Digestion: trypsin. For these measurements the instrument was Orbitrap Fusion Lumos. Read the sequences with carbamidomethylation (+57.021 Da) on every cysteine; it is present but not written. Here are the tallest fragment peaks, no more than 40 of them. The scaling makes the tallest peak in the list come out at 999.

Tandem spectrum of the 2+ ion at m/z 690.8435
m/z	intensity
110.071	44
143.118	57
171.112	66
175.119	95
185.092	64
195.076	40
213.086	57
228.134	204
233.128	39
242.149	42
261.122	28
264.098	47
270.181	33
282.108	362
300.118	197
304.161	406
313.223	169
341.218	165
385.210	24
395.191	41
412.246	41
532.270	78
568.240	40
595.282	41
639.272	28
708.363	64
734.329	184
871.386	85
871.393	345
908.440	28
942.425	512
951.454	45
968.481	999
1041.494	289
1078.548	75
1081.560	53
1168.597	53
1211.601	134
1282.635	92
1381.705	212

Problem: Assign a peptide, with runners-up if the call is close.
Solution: DPSLPYLEQYR
Probability correct: 0.99

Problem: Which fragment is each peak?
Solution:
y1+: 175.119
a2+: 185.092
b2-H2O+: 195.076
b2+: 213.086
b3-H2O+: 282.108
b3+: 300.118
b4-H2O+: 395.191
y4+: 595.282
y5+: 708.363
y7-NH3+: 951.454
y7+: 968.481
y8+: 1081.560
y9+: 1168.597

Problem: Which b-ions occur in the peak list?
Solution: b2 and b3.

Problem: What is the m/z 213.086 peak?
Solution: m/z 213.086 is due to b2+, that is, the first 2 residues (DP), charge 1+.